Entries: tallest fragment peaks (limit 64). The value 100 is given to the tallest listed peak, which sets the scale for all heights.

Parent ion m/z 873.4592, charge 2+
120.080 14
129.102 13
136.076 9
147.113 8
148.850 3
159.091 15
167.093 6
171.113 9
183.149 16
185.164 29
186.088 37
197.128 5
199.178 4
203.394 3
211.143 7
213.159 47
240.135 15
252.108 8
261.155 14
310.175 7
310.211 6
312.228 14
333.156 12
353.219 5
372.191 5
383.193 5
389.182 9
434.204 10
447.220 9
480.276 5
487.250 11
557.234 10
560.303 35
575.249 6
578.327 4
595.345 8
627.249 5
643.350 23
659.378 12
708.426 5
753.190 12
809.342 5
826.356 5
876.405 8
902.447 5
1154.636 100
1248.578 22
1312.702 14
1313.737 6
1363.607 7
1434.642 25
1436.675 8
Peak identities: imm(F) = 120.080, y1-H2O = 129.102, y1 = 147.113, b2 = 186.088, y2 = 261.155, b3 = 333.156, internal-PDGL = 383.193, b4 = 434.204, y3 = 447.220, y4 = 560.303, b6-NH3 = 575.249, internal-PDGLIV = 595.345, y5 = 659.378, y10 = 1154.636, y12 = 1312.702
Best candidate: ANFTGTPDGLIVIE[Carbamidomethyl]NK
Estimated probability: 90%
Mods: carbamidomethylation on E14; Precursor error: +2.5 ppm; Share of listed intensity explained: 43%; Bonds covered: 9 of 15; From protein: RagB/SusD domain protein (Fjoh_0404, A5FMX2); Protein positions: 115-130; Measured neutral mass: 1744.904 Da; Residues whose order the peaks leave open: A1-N2, G5-T6, P7-I11

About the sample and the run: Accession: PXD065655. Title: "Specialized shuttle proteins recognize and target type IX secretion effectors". Species: Flavobacterium johnsoniae. Recorded for this sample: strain: CJ1827 (streptomycin-resistant derivative of ATCC 17061); material: cell lysate; medium: Casitone Yeast Extract (CYE); extract: anti-GFP co-immunoprecipitation after DSSO cross-linking. Digested with trypsin. Instrument = Q Exactive Plus. The software merged each recognised isotope cluster into one peak at charge 1.